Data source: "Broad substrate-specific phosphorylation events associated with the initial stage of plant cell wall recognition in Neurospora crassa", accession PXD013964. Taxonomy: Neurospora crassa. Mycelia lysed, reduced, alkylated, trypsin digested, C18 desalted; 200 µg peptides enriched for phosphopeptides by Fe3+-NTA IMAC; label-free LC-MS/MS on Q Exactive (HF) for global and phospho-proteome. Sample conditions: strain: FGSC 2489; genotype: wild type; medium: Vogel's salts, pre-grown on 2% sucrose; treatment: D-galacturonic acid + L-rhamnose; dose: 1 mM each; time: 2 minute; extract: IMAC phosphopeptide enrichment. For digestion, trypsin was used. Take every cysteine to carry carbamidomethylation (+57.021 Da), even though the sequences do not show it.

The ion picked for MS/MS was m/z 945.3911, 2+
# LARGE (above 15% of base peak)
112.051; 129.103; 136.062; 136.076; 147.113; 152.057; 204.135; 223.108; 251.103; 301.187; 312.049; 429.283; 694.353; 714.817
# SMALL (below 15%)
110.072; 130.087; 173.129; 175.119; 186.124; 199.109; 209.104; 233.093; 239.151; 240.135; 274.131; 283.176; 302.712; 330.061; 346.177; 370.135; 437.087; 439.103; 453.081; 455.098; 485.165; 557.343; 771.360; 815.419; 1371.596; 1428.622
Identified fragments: 147.113 [y1 +K], 204.135 [y2 +G], 301.187 [y3 +P], 429.283 [y4 +K], 557.343 [y5 +Q], 815.419 [y7 +EE], 251.103 [b2 +YS], 129.103 [y1-18], 130.087 [y1-17], 186.124 [y2-18], 283.176 [y3-18], 1371.596 [y13-98], 1428.622 [y14-98], 714.817 [y14-98^2], 771.360 [y15-98^2], 233.093 [b2-18], 346.177 [b3-18], 223.108 [a2], 136.076 [Y immonium]
Rank 1: YSIGGAS[Phospho]DDEEEQKPGK (confidence 0.99)
Molecular formula: C75H117N20O35P
Monoisotopic mass: 1888.7728 Da
Intensity explained: 54%
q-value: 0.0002
Protein: Pheromone-processing carboxypeptidase kex1 (kex1, Q1K722)
Species: Neurospora crassa
Precursor neutral mass: 1888.768 Da